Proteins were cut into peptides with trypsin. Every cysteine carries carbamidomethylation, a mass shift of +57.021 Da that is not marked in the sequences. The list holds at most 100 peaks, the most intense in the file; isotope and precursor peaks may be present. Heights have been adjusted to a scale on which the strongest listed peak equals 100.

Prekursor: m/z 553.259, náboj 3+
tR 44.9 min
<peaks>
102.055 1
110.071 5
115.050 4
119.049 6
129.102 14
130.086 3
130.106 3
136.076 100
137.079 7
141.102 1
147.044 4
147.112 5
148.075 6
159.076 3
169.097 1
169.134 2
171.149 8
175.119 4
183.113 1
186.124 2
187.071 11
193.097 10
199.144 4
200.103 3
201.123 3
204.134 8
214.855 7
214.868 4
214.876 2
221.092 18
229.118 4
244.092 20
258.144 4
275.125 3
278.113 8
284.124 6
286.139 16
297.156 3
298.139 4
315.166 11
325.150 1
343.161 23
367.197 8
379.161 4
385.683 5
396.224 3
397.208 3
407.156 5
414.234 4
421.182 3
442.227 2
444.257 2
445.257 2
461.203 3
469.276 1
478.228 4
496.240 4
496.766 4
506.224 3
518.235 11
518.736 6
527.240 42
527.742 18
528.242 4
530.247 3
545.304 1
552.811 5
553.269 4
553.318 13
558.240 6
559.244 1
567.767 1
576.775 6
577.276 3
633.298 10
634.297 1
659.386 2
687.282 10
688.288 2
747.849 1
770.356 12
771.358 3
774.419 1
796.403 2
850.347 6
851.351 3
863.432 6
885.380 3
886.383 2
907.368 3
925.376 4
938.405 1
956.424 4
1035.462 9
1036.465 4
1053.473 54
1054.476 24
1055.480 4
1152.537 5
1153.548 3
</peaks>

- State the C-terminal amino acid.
  K = lysine.

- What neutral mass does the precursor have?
  The calculation (m/z − 1.00728) × 3 returns 1656.755 Da.

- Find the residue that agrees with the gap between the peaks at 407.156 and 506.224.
  With a residue mass of 99.068, valine (V) matches the gap of 99.068.

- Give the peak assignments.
    102.055 E immonium
  110.071 H immonium
  115.050 int(GG)
  129.102 y1-H2O
  130.086 y1-NH3
  130.106 y1-H2O isotope
  136.076 Y immonium
  137.079 Y immonium isotope
  141.102 int(PA-CO)
  147.112 y1
  159.076 int(GE-CO)
  169.097 int(PA)
  171.149 int(VV-CO)
  186.124 y2-H2O
  187.071 int(GE)
  193.097 a2
  199.144 int(VV)
  201.123 int(EV-CO)
  204.134 y2
  221.092 b2
  229.118 int(EV)
  244.092 int(GGE)
  275.125 int(HH)
  278.113 b3
  284.124 int(PAD)
  286.139 int(GEV)
  343.161 int(GGEV)
  367.197 y3
  379.161 a4
  385.683 y6++
  407.156 b4
  421.182 int(PADH)
  478.228 y4-H2O
  496.240 y4
  506.224 b5
  518.235 y9-H2O++
  518.736 y9-H2O++ isotope
  527.240 y9++
  527.742 y9++ isotope
  528.242 y9++ 2nd isotope
  558.240 int(PADHH)
  559.244 int(PADHH) isotope
  567.767 y10-H2O++
  576.775 y10++
  577.276 y10++ isotope
  633.298 y5
  634.297 y5 isotope
  687.282 int(PADHHE)
  688.288 int(PADHHE) isotope
  747.849 y14++
  770.356 y6
  771.358 y6 isotope
  885.380 y7
  886.383 y7 isotope
  938.405 y8-H2O
  956.424 y8
  1035.462 y9-H2O
  1036.465 y9-H2O isotope
  1053.473 y9
  1054.476 y9 isotope
  1055.480 y9 2nd isotope
  1152.537 y10
  1153.548 y10 isotope

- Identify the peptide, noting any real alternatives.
  YGGEVVPADHHEYGK (confident, 99%)